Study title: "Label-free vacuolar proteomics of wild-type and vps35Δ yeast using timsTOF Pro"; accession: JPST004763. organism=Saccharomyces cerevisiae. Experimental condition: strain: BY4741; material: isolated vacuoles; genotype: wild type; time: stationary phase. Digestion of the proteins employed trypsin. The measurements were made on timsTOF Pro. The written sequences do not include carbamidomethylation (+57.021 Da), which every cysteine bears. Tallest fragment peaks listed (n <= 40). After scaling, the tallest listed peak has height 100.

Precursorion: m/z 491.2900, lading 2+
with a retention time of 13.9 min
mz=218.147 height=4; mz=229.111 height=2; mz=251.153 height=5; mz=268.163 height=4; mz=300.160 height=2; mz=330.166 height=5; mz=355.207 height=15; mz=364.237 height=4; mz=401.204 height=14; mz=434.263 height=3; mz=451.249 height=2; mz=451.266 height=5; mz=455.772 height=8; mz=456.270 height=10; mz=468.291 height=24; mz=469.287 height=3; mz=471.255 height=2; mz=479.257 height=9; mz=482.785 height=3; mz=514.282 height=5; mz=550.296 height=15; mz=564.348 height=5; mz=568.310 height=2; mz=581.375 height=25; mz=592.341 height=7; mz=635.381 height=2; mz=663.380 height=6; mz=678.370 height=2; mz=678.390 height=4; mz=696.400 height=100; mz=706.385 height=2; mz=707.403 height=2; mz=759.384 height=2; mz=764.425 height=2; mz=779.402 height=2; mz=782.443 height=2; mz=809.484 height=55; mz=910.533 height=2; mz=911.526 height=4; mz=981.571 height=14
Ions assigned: y2 = 218.147 | y3 = 355.207 | y4 = 468.291 | y5 = 581.375 | y6 = 696.400 | y7 = 809.484 | y8 = 910.533 | y8++ = 455.772 | b4 = 401.204 | b5 = 514.282 | b7 = 764.425 | y4-NH3 = 451.266 | y5-NH3 = 564.348 | y6-H2O = 678.390 | b3-H2O = 268.163 | prec = 981.571 | internal TID = 330.166 | internal DILH = 479.257
Match: ATIDILHAK (0.99)
PTMs: none
Calculated monoisotopic mass: 980.5655 Da
Precursor mass error: -0.0 ppm
Intensity explained: 78%
Bond coverage: 7 of 8
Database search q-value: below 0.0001
Protein: Protein ERP1 (ERP1, Q05359)
Residues: 143-151
Taxon: Saccharomyces cerevisiae